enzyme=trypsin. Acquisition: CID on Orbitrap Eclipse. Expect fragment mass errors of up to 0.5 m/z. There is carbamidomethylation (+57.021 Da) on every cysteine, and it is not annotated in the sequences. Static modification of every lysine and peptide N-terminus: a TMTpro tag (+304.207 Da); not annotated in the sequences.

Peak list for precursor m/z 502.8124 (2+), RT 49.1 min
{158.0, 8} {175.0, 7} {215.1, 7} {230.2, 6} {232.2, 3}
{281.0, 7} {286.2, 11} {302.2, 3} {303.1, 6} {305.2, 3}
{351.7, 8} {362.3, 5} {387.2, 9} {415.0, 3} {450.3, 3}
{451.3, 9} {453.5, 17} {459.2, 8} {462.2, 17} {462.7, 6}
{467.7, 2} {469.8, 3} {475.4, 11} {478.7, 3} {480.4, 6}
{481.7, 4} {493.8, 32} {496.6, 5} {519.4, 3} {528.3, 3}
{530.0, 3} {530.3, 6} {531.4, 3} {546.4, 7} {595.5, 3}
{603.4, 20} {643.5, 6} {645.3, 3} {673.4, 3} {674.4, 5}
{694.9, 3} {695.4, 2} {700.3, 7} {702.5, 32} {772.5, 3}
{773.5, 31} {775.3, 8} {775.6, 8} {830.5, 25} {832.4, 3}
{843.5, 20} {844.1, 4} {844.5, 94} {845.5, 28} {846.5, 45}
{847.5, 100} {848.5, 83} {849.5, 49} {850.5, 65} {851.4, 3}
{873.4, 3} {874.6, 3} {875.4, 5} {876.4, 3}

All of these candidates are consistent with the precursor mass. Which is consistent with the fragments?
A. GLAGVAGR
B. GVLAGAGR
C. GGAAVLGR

GLAGVAGR, option A. Matches among the b and y ions: 14 for A, 9 for B and 6 for C.

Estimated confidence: 99%
Ion assignments:
y1: 175.0
y2: 232.2
y3: 303.1
y5: 459.2
y5++: 230.2
y6: 530.3
y7: 643.5
b1: 362.3
b2: 475.4
b3: 546.4
b4: 603.4
b5: 702.5
b6: 773.5
b7: 830.5
y1-NH3: 158.0
y2-NH3: 215.1
y3-NH3: 286.2
b3-H2O: 528.3
precursor-H2O++: 493.8
y6 13C: 531.4